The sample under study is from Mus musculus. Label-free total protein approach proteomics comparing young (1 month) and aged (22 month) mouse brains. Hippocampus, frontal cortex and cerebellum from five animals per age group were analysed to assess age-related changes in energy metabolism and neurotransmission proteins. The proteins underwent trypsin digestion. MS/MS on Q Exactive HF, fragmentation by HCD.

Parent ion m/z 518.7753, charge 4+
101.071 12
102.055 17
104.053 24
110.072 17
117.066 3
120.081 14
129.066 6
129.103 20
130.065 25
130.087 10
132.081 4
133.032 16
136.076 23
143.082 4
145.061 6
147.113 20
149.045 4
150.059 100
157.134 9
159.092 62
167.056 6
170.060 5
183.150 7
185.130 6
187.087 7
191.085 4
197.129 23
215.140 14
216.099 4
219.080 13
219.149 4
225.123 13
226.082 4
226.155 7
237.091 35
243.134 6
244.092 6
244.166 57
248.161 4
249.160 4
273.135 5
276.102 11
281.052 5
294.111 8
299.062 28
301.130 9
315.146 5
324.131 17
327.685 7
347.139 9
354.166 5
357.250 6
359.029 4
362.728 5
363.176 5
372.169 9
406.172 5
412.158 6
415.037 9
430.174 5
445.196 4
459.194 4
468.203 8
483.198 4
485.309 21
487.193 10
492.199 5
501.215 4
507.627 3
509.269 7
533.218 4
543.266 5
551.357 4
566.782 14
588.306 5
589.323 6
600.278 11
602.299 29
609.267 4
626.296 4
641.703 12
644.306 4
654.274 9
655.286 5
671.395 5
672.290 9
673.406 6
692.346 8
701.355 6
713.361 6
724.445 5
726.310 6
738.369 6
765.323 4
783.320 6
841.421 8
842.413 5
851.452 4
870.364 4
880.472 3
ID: DAHYLLQPHGAPTWGAIPK, probability 0.99
Calculated mass: 2071.0639 Da | Bonds covered: 12 of 18 | Stretches of unproven order: D1-H3, P8-G10, P12-T13, G15-A16
Identified fragments: 147.113: y1, 244.166: y2, 357.250: y3, 485.309: y5, 324.131: b3, 487.193: b4, 600.278: b5, 713.361: b6, 841.421: b7, 566.782: b10^2, 602.299: b11^2, 701.355: b13^2, 129.103: y1-18, 130.087: y1-17, 226.155: y2-18, 327.685: y6-17^2, 692.346: b13-18^2, 315.146: int WGA, 363.176: int QPH, 372.169: int AHY, 101.071: imm Q, 110.072: imm H, 136.076: imm Y, 159.092: imm W